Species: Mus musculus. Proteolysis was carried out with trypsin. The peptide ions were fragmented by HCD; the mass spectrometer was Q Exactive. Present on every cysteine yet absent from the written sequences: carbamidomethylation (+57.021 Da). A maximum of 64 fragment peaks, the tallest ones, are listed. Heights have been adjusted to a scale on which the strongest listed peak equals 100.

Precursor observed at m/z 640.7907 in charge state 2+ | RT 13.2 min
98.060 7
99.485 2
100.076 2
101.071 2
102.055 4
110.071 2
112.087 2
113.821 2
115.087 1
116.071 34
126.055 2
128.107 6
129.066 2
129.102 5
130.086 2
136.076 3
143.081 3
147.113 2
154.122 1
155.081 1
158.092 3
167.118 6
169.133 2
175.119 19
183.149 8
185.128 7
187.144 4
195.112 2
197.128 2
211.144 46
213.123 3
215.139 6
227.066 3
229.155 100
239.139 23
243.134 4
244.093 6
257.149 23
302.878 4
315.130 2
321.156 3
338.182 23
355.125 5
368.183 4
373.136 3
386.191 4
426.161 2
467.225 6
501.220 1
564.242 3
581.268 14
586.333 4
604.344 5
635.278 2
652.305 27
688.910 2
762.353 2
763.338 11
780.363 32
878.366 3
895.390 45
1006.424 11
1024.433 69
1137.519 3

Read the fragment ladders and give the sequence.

At charge 2+, a precursor m/z of 640.7907 gives a neutral mass of 1279.567 Da.

y series (read from the C-terminus; start 19.018, water plus a proton):
y1 175.119: +156.101 = R
y2 338.182: +163.063 = Y
y3 467.225: +129.043 = E
y4 581.268: +114.043 = N
y5 652.305: +71.037 = A
y6 780.363: +128.058 = Q
y7 895.390: +115.027 = D
y8 1024.433: +129.043 = E
y9 1137.519: +113.086 = L/I
Subtract the last y ion from the whole peptide (MH+): 143.06 = T with the terminal +42.01

b-ion ladder, read starting at the N-terminus, from a single proton (1.007):
b2 257.149: +256.142 = possibly K + Q (order not shown)
b3 386.191: +129.042 = E
b4 501.220: +115.029 = D

This spectrum was matched to [+42.0106]-TLEDQANEYR, which has a computed mass of 1279.568 Da. The masses do not tell L from I, so that choice is not read from the ladders.

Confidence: high
Peak labels: 229.16 is a2, 1024.43 is y8, 895.39 is y7, 116.07 is a1, 780.36 is y6, 652.31 is y5, 338.18 is y2, 239.14 is b2-H2O, 257.15 is b2, 175.12 is y1, 581.27 is y4, 763.34 is y6-NH3, 1006.42 is y8-H2O, 215.14 is internal-LE-CO, 244.09 is internal-DQ, 467.23 is y3, 355.13 is internal-EDQ-H2O, 102.06 is Imm-E, 243.13 is internal-LE, 368.18 is b3-H2O, 386.19 is b3, 1137.52 is y9, 878.37 is y7-NH3, 564.24 is y4-NH3, 158.09 is y1-NH3, 373.14 is internal-EDQ, 321.16 is y2-NH3, 136.08 is Imm-Y, 315.13 is internal-DQA, 101.07 is Imm-Q, 635.28 is y5-NH3, 112.09 is Imm-R-NH3, 762.35 is y6-H2O, 501.22 is b4